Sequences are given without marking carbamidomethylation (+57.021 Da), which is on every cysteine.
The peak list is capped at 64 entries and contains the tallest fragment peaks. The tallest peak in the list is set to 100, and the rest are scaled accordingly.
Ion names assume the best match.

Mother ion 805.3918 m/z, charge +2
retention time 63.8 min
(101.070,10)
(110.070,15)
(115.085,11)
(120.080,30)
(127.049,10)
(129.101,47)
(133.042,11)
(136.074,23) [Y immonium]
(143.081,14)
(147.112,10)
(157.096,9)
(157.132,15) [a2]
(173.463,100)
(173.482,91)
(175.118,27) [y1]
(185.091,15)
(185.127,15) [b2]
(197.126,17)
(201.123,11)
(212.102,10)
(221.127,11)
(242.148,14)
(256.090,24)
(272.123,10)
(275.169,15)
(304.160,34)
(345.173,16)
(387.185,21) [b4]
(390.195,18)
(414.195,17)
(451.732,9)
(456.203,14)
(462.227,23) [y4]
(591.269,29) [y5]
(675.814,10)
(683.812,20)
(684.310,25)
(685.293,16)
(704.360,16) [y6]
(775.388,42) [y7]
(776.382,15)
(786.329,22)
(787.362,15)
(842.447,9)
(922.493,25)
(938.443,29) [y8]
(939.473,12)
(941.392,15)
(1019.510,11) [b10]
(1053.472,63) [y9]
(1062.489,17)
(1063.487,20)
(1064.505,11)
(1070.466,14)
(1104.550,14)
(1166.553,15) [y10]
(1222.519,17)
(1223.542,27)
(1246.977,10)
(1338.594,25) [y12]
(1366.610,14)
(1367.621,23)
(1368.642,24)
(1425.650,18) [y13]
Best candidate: LASN(+0.98)GIDYAIEGETR, almost certain
Modified residues: deamidation on N4; Precursor mass error: +3.7 ppm; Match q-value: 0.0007; Order not fixed by the main ion series: L1-A2, G12-T14

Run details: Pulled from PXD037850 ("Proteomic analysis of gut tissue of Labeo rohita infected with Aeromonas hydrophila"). Biological source: Labeo rohita. Conditions of this sample: material: intestine tissue; treatment: vehicle (PBS injection); time: 48 hours post infection. Digestion enzyme: trypsin. Fragment spectra were generated by HCD and measured on Orbitrap Fusion.